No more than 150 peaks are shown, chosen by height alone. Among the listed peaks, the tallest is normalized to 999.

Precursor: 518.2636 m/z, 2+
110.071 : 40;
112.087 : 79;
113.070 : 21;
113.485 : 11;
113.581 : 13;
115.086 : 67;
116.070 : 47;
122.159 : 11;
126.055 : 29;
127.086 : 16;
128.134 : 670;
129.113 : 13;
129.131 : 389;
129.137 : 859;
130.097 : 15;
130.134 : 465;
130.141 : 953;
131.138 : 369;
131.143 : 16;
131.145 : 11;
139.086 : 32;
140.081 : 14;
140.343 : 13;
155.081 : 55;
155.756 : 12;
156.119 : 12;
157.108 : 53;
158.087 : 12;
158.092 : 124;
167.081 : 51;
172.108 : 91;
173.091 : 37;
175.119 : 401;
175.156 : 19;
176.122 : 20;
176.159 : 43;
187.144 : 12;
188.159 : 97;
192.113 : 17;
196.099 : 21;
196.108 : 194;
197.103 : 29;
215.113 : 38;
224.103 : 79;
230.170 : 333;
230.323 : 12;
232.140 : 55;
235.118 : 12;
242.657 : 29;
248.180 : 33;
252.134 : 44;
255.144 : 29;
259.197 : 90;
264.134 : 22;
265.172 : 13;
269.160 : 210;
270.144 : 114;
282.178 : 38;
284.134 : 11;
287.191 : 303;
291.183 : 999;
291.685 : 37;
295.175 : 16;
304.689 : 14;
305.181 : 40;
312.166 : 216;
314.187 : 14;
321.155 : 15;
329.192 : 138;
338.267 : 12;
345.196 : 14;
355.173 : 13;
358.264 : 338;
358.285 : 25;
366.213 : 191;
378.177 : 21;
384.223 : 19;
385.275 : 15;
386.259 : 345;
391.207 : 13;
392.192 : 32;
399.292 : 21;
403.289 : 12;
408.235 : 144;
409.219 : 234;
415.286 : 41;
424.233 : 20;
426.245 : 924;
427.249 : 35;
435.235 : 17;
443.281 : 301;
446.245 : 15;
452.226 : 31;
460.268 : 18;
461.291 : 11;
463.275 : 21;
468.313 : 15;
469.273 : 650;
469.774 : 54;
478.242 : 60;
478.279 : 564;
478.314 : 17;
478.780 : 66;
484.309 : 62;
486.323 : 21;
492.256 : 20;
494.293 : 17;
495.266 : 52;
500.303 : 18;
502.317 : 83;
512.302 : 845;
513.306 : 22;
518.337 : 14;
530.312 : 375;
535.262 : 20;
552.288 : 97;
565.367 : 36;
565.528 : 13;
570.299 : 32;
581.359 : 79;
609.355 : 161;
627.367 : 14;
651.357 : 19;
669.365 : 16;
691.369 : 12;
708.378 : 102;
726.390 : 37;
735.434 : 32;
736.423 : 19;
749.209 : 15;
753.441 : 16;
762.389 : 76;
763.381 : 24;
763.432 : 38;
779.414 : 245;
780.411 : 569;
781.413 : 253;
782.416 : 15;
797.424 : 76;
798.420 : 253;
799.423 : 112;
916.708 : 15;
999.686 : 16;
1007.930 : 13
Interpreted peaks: 130.141 tag reporter | 426.245 y4 | 129.137 tag reporter | 512.302 b4-H3PO4 | 128.134 tag reporter | 469.273 parent-H3PO4^2+ | 130.134 tag reporter | 175.119 y1 | 129.131 tag reporter | 131.138 tag reporter | 386.259 b2 | 358.264 a2 | 230.170 whole tag | 287.191 b1 | 443.281 b3 | 409.219 y4-NH3 | 312.166 y3-NH3 | 609.355 b5-H3PO4 | 408.235 y4-H2O | 329.192 y3 | 158.092 y1-NH3 | 552.288 y6-H3PO4 | 259.197 a1 | 112.087 imm R-NH3 | 155.081 int PG | 232.140 y2 | 469.774 parent-H3PO4^2+ isotope | 157.108 y1-H2O | 495.266 y5-H3PO4 | 252.134 int PPG | 415.286 a3 | 763.432 b7-H3PO4 | 215.113 y2-NH3 | 427.249 y4 isotope | 513.306 b4-H3PO4 isotope | 176.122 y1 isotope | 651.357 y7-H3PO4 | 131.143 tag reporter | 127.086 int PG-CO | 129.113 imm R | 131.145 tag reporter
Proposed sequence: [TMT6plex]-GVGS[Phospho]PPGR
Estimated confidence: 0.99
Mods: a TMT 6/10/11-plex tag on the N-terminus and phosphorylation on S4
Theoretical neutral mass: 1034.5113 Da
Matched intensity: 60%
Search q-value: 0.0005
Observed mass: 1034.513 Da
Order not shown by the fragments: none

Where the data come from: Organism of origin: Homo sapiens. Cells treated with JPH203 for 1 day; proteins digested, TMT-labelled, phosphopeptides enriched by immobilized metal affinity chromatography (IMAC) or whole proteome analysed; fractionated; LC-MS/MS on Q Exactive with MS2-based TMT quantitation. Peptides were generated by digestion with trypsin. Which instrument? Q Exactive.